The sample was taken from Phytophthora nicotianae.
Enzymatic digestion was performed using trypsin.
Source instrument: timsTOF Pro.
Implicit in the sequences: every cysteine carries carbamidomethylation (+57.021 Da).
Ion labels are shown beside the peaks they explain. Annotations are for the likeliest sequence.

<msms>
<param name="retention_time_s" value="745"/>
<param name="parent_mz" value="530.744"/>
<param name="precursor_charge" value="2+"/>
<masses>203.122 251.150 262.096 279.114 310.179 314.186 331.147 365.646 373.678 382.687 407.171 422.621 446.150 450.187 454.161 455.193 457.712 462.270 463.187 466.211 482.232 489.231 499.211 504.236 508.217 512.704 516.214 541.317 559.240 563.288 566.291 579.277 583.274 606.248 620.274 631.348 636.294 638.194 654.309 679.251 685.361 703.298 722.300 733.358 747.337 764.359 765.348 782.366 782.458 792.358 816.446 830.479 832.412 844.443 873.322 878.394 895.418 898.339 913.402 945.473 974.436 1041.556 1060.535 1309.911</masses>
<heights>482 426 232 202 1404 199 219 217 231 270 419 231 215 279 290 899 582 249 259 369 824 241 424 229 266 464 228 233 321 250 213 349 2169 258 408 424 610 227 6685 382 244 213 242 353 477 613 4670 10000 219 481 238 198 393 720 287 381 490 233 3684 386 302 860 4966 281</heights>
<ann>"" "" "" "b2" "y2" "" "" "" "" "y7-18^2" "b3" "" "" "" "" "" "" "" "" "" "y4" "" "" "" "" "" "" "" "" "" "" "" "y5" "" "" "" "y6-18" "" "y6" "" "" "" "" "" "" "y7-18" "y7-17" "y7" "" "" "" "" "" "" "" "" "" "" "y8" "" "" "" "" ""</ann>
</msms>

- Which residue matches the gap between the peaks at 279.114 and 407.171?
  It works out to 128.057, which fits glutamine (Q) (residue mass 128.059).

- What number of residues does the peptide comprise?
  The peptide has 9 residues.

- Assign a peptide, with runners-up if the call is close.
  FMQATGDYK (firm, 99%)

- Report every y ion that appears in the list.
  y2, y4, y5, y6, y7 and y8.

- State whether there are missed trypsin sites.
  Missed sites: 0.

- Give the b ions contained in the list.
  b2 and b3.